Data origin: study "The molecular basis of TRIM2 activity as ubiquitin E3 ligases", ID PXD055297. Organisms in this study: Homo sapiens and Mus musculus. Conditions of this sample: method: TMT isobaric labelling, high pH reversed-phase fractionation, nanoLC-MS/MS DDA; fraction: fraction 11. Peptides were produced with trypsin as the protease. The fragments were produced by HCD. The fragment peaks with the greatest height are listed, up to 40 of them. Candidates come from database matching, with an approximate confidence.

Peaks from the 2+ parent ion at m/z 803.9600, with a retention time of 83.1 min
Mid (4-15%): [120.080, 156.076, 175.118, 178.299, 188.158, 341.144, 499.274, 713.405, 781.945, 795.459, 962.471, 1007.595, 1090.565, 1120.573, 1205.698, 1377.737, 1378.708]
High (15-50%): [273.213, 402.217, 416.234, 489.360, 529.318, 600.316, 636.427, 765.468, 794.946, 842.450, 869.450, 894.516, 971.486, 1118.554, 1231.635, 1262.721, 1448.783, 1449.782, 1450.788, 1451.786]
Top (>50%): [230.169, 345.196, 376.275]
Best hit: [TMT6plex]-DGPTLEEFLK[TMT6plex], probability 99%
Molecular formula: C68[13C]8H121N13[15N]2O22
Theoretical neutral mass: 1605.9020 Da
Bonds covered: 9 of 9
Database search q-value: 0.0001
Measured neutral mass: 1605.905 Da
Order not fixed by the main ion series: none
What each peak is: {"376.275": "y1+", "489.360": "y2+", "636.427": "y3+", "765.468": "y4+", "894.516": "y5+", "1007.595": "y6+", "1205.698": "y8+", "1262.721": "y9+", "345.196": "b1+", "402.217": "b2+", "499.274": "b3+", "600.316": "b4+", "713.405": "b5+", "842.450": "b6+", "971.486": "b7+", "1118.554": "b8+", "1231.635": "b9+", "1090.565": "a8+", "794.946": "precursor-H2O++", "120.080": "imm. F", "230.169": "cleaved tag"}